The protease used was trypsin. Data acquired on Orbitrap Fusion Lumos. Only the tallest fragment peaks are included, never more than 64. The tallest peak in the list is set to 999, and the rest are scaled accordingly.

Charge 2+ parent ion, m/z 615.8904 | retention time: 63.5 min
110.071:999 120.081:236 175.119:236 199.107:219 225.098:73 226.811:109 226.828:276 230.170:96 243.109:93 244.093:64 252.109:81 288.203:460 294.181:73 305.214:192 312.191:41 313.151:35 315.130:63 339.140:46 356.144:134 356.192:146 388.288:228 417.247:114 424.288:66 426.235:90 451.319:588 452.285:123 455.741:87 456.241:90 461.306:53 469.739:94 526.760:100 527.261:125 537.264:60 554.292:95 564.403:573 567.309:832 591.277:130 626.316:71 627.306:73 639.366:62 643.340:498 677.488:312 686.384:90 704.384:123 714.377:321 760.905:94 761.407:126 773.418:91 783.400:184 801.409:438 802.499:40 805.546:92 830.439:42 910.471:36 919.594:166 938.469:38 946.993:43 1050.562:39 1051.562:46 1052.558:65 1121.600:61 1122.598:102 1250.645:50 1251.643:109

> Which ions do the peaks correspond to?
451.319 → y(1) +K[TMTpro]
564.403 → y(2) +I
677.488 → y(3) +L
805.546 → y(4) +Q
919.594 → y(5) +N
199.107 → b(2) +PT
312.191 → b(3) +I
426.235 → b(4) +N
554.292 → b(5) +Q
294.181 → b(3)-18
537.264 → b(5)-17
356.192 → INQ internal
305.214 → tag ion

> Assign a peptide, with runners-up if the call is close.
PTINQLIK[TMTpro]
How sure: very strong

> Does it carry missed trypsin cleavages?
No, none.

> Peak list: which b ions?
b2, b3, b4 and b5.

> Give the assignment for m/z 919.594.
That's y(5) at m/z 919.594, in other words the last 5 residues (NQLIK), charge 1+.